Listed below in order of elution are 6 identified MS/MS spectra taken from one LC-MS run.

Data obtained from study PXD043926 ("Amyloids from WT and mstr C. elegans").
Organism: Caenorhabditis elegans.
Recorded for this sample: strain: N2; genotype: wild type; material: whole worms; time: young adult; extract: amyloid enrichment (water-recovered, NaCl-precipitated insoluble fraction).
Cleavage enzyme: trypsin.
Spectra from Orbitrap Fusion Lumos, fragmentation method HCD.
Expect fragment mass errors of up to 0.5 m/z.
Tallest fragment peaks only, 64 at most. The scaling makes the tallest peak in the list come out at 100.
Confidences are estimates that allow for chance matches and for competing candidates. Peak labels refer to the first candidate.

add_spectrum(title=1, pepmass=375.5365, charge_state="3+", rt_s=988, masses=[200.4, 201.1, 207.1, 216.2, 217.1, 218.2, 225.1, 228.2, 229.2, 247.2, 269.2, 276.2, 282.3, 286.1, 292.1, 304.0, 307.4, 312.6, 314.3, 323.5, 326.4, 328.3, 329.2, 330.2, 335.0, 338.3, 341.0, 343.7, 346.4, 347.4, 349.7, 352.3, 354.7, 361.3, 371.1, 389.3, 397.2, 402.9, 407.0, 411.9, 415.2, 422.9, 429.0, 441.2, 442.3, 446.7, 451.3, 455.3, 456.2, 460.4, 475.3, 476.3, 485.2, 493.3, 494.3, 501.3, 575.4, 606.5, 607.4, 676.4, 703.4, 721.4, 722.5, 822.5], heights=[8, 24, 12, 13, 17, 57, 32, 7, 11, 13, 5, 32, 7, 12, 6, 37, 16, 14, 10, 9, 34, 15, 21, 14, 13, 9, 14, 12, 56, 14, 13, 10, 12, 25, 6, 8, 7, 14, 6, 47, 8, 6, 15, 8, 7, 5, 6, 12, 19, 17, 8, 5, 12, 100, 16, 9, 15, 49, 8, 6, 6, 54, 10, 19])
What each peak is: {"218.2": "y2", "346.4": "y3", "493.3": "y4", "247.2": "y4²⁺", "606.5": "y5", "304.0": "y5²⁺", "721.4": "y6", "361.3": "y6²⁺", "822.5": "y7", "411.9": "y7²⁺", "455.3": "y8²⁺", "216.2": "b2", "201.1": "y2-NH3", "328.3": "y3-H2O", "329.2": "y3-NH3", "475.3": "y4-H2O", "286.1": "b3-NH3", "494.3": "y4 M+1", "607.4": "y5 M+1", "722.5": "y6 M+1"}
Peptide: NTSTDLFKAK (99%)
Cleavages seen: 7 of 9
Protein's organism: Caenorhabditis elegans
Observed mass: 1123.588 Da

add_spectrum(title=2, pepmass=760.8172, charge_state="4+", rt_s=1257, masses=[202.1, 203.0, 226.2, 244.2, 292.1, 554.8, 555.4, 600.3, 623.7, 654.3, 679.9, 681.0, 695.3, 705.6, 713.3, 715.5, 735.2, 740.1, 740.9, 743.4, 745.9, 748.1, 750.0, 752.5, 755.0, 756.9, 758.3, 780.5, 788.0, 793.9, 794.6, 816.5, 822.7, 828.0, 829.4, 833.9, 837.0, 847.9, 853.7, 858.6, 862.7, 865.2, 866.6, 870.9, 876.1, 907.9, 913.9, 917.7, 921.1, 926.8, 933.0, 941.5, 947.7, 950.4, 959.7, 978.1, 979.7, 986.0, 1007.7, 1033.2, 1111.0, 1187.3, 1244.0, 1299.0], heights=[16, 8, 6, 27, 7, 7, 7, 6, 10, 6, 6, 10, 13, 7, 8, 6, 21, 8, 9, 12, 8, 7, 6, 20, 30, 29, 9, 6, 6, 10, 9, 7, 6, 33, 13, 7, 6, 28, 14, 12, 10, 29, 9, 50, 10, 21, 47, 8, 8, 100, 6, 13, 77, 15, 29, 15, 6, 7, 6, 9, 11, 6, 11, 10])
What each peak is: {"244.2": "y2", "743.4": "y6", "554.8": "y9²⁺", "793.9": "y19³⁺", "202.1": "b2", "226.2": "y2-H2O", "758.3": "b13-H2O²⁺"}
Peptide: SNTEETC(+57.02)HQEMADYVHHLDHC(+57.02)AMPK (90%)
Cleavages seen: 5 of 24
Protein's organism: Caenorhabditis elegans
Observed mass: 3039.240 Da

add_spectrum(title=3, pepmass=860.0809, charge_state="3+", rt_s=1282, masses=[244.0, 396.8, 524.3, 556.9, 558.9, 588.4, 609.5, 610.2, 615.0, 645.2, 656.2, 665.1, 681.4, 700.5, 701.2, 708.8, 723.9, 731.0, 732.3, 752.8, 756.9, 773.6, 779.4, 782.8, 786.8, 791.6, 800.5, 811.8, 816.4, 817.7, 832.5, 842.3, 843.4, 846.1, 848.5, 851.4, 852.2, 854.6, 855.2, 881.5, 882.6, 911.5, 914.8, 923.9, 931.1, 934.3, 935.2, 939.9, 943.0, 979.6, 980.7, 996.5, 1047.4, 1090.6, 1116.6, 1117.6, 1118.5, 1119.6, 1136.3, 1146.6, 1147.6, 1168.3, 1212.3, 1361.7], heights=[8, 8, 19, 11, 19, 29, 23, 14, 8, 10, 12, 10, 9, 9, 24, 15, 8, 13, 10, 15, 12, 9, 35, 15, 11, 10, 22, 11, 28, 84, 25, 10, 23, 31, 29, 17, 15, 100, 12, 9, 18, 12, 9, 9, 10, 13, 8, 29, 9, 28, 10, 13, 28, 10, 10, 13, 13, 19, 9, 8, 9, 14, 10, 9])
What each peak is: {"588.4": "y5", "701.2": "y6", "816.4": "y7", "979.6": "y8", "1116.6": "y9", "558.9": "y9²⁺", "609.5": "y10²⁺", "731.0": "y12²⁺", "934.3": "b8", "1047.4": "b9", "524.3": "b9²⁺", "1361.7": "b12", "681.4": "b12²⁺", "732.3": "b13²⁺", "800.5": "b14²⁺", "1168.3": "b20²⁺", "779.4": "b20³⁺", "935.2": "b8 M+1", "980.7": "y8 M+1"}
Peptide: RGYSGYSYLANETHYDITSRPK (90%)
Cleavages seen: 10 of 21
Protein's organism: Caenorhabditis elegans
Observed mass: 2577.221 Da

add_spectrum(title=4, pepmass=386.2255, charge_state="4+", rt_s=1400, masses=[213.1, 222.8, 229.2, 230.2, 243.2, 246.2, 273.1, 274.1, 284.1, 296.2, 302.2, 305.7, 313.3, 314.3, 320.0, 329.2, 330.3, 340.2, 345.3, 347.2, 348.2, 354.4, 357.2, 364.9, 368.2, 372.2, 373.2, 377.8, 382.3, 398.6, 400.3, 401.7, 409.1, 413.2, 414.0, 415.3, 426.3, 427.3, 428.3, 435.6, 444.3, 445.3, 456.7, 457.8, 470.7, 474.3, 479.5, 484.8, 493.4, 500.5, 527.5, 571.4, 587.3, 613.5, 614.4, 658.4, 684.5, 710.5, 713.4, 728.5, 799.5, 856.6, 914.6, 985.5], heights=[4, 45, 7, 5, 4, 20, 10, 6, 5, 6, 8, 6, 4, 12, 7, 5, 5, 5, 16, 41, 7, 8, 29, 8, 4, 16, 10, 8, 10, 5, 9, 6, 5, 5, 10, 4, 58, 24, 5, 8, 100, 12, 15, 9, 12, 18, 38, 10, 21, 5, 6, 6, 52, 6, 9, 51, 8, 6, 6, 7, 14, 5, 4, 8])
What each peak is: {"246.2": "y2", "347.2": "y3", "444.3": "y4", "222.8": "y4²⁺", "273.1": "b3", "372.2": "b4", "613.5": "b6", "728.5": "b7", "364.9": "b7²⁺", "914.6": "b8", "985.5": "b9", "493.4": "b9²⁺", "684.5": "b13²⁺", "229.2": "y2-NH3", "426.3": "y4-H2O", "445.3": "y4 M+1"}
Peptide: SGKVKLDWALPTAR (99%)
Cleavages seen: 10 of 13
Protein's organism: Caenorhabditis elegans
Observed mass: 1540.873 Da

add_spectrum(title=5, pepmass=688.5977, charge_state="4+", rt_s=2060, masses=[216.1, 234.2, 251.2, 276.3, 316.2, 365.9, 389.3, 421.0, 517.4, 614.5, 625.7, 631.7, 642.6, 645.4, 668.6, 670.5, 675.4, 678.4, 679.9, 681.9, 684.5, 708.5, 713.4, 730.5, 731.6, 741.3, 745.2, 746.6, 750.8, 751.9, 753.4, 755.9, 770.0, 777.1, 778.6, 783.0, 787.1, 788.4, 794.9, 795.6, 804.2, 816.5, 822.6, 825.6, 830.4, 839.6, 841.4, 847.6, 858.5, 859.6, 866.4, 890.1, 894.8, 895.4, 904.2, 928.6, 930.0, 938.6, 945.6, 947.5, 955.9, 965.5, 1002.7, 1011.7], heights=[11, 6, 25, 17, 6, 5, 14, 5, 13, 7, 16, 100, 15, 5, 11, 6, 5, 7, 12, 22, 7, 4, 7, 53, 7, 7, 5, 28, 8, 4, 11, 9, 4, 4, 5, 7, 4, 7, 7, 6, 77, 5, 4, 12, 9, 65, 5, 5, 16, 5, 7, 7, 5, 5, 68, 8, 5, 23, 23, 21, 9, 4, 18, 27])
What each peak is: {"276.3": "y2", "389.3": "y3", "517.4": "y4", "730.5": "y6", "365.9": "y6²⁺", "858.5": "y7", "945.6": "y8", "251.2": "b2", "753.4": "b7", "866.4": "b8", "965.5": "b9", "625.7": "b11²⁺", "681.9": "b12²⁺", "746.6": "b13²⁺", "804.2": "b14²⁺", "839.6": "b15²⁺", "904.2": "b16²⁺", "1011.7": "b18²⁺", "928.6": "y8-NH3", "830.4": "b15-H2O²⁺", "938.6": "b17-H2O²⁺", "1002.7": "b18-H2O²⁺", "947.5": "b17²⁺ or b9-H2O", "731.6": "y6 M+1", "859.6": "y7 M+1"}
Peptide: LHSENGDLVRQLEDAESQVNQLTR (99%)
Cleavages seen: 15 of 23
Protein's organism: Caenorhabditis elegans
Observed mass: 2750.362 Da

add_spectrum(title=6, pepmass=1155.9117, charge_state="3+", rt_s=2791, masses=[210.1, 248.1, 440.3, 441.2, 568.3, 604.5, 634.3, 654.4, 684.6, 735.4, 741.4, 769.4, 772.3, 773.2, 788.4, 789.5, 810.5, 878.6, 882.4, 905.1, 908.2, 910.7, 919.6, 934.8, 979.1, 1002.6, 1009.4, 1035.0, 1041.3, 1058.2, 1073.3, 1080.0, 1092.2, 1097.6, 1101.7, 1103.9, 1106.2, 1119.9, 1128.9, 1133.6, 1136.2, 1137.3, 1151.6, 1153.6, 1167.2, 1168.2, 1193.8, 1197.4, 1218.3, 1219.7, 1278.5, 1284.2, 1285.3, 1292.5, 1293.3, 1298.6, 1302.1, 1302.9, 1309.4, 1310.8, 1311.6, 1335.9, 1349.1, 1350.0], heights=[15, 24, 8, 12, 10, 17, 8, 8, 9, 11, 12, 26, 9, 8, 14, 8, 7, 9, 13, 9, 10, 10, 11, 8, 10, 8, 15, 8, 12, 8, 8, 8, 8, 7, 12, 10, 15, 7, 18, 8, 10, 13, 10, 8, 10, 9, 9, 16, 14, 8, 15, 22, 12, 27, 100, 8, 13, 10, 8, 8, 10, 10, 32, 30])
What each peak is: {"604.5": "y6", "788.4": "y8", "1002.6": "y10", "1009.4": "y19²⁺", "1073.3": "y20²⁺", "1137.3": "y21²⁺", "1193.8": "y22²⁺", "1349.1": "y25²⁺", "248.1": "b2", "769.4": "b7", "882.4": "b8", "789.5": "y8 M+1"}
Peptide: SC(+57.02)YDSGVLPTIQQWSEAPTLTETIALGSKNAK (90%)
Cleavages seen: 10 of 31
Protein's organism: Caenorhabditis elegans
Observed mass: 3464.713 Da